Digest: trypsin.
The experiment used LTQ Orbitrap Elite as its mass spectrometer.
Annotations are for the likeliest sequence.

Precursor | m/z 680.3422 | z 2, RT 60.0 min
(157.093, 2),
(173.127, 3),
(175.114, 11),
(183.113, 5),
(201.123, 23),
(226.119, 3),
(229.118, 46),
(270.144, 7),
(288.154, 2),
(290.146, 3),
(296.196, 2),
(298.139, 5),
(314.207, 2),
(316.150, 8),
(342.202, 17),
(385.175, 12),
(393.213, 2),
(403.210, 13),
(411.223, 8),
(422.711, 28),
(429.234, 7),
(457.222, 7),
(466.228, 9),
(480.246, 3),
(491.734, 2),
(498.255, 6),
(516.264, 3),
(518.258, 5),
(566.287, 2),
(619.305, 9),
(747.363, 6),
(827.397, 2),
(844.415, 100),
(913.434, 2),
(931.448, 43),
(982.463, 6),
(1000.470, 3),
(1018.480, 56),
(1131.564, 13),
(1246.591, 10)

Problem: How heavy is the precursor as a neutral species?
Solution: It comes to 1358.670 Da, via (m/z − 1.00728) × 2.

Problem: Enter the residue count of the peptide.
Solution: Its length is 12 residues.

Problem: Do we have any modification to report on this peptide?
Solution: Yes. The peptide carries the following: deamidation on N9.

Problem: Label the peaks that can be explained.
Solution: 290.146 -> y2, 518.258 -> y4, 619.305 -> y5, 747.363 -> y6, 844.415 -> y7, 422.711 -> y7^2+, 931.448 -> y8, 466.228 -> y8^2+, 1018.480 -> y9, 1131.564 -> y10, 566.287 -> y10^2+, 1246.591 -> y11, 229.118 -> b2, 342.202 -> b3, 429.234 -> b4, 516.264 -> b5, 827.397 -> y7-NH3, 913.434 -> y8-H2O, 457.222 -> y8-H2O^2+, 1000.470 -> y9-H2O, 411.223 -> b4-H2O, 498.255 -> b5-H2O, 201.123 -> a2, 314.207 -> a3, 226.119 -> internal-PQ, 270.144 -> internal-LSS-H2O, 288.154 -> internal-LSS, 298.139 -> internal-DLS-H2O, 316.150 -> internal-DLS

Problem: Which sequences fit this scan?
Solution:
1. LDLSSPQTN[+0.9840]LDR (probable, 95%)

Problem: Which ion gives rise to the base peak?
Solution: Ion: y7. m/z: 844.415. Corresponds to the last 7 residues (PQTNLDR), charge 1+.